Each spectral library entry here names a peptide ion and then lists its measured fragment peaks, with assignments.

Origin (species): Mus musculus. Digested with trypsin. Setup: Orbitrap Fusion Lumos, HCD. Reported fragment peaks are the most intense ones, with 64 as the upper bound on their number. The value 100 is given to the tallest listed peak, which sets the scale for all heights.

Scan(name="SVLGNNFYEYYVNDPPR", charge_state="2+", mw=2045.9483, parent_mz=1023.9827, peak_list={
    120.081: (2, "Imm-F"),
    136.076: (3, "Imm-Y"),
    158.092: (1, "y(1)-NH3"),
    159.113: (11, "a(2)"),
    171.113: (1, "internal LG"),
    172.072: (2, "internal GN"),
    175.119: (18, "y(1)"),
    178.203: 6,
    187.108: (6, "b(2)"),
    212.067: 1,
    212.139: 3,
    229.093: (2, "internal NN"),
    234.124: 1,
    255.145: (4, "y(2)-NH3"),
    269.088: 2,
    272.172: (4, "y(2)"),
    283.144: 1,
    285.156: (2, "internal LGN"),
    286.115: (2, "internal GNN"),
    293.113: (2, "internal YE"),
    300.192: (1, "b(3)"),
    309.192: 2,
    324.192: 1,
    333.204: 1,
    351.214: (8, "y(3)-H2O"),
    352.198: (12, "y(3)-NH3"),
    354.177: 1,
    369.211: 2,
    369.225: (100, "y(3)"),
    371.135: 3,
    376.162: (1, "internal NNF"),
    382.173: 2,
    388.162: 1,
    399.199: (2, "internal LGNN"),
    416.157: 1,
    426.235: 1,
    433.183: (1, "internal GNNF"),
    438.165: (1, "internal YEY-H2O"),
    456.177: (2, "internal YEY"),
    467.225: (1, "y(4)-NH3"),
    484.220: 1,
    501.246: 2,
    523.252: 1,
    529.241: 1,
    534.199: 2,
    546.267: 1,
    550.262: 1,
    568.273: (2, "b(6)-NH3"),
    581.268: (1, "y(5)-NH3"),
    598.294: (2, "y(5)"),
    647.282: 1,
    697.364: (3, "y(6)"),
    860.426: (6, "y(7)"),
    1134.521: (2, "y(9)-H2O"),
    1152.532: (9, "y(9)"),
    1315.594: (12, "y(10)"),
    1462.663: (5, "y(11)"),
    1576.706: (2, "y(12)"),
    1747.770: (2, "y(14)")
})
ID confidence: high, 99%